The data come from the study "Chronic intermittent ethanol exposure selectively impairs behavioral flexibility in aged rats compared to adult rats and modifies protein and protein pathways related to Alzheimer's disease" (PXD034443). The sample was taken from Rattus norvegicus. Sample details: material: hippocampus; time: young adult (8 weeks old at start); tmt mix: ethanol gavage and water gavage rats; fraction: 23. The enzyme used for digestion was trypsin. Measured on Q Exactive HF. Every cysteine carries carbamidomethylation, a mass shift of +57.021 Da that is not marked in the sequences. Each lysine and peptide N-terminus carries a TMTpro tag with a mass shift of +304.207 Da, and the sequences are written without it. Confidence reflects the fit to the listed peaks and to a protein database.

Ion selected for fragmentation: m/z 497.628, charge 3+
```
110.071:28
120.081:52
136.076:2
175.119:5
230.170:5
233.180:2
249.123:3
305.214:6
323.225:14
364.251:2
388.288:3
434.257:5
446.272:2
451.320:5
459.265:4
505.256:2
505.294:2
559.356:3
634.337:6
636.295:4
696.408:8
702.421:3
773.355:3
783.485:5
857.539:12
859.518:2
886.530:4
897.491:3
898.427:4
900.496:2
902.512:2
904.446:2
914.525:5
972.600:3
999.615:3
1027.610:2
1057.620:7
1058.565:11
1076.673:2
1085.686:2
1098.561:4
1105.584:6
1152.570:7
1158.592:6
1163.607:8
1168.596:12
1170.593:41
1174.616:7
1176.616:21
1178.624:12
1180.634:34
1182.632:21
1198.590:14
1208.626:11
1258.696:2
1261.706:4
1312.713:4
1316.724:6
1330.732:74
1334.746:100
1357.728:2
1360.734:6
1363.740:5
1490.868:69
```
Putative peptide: unknown
Observed mass: 1489.862 Da